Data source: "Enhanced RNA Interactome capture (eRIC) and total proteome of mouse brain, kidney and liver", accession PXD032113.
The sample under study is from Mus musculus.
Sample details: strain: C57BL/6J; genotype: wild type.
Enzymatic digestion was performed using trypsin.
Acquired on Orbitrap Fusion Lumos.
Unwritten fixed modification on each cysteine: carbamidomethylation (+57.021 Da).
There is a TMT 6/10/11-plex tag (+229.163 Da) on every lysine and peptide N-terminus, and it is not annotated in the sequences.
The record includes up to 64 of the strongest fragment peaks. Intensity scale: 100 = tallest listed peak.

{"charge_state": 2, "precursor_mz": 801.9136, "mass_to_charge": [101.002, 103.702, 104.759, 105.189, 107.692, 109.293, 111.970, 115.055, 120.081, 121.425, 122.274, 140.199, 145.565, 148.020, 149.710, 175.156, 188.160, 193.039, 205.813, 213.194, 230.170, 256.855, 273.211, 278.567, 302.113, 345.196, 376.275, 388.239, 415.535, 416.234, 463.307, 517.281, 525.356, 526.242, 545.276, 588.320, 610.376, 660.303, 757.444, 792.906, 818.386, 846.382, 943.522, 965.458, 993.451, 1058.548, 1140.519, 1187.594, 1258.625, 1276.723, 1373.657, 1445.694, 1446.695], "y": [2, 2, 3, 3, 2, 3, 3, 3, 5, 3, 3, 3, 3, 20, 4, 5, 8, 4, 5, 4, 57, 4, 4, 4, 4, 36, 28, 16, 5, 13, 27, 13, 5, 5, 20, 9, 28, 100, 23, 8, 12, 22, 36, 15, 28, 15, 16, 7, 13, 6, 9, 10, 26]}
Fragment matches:
| m/z | ion |
|---|---|
| 120.081 | immonium F |
| 230.170 | cleaved tag |
| 302.113 | int. DW |
| 345.196 | b1 |
| 376.275 | y1 |
| 388.239 | a2 |
| 416.234 | b2 |
| 463.307 | y2 |
| 517.281 | a3 |
| 545.276 | b3 |
| 610.376 | y3 |
| 660.303 | b4 |
| 757.444 | y4 |
| 792.906 | parent-H2O²⁺ |
| 818.386 | a5 |
| 846.382 | b5 |
| 943.522 | y5 |
| 965.458 | a6 |
| 993.451 | b6 |
| 1058.548 | y6 |
| 1140.519 | b7 |
| 1187.594 | y7 |
| 1258.625 | y8 |
Possible sequences:
  DAEDWFFSK (very high, 99%)
Mods: only the fixed ones
Elemental formula: C70[13C]8H109N13[15N]2O21
Precursor error: -0.3 ppm
Intensity explained: 76%
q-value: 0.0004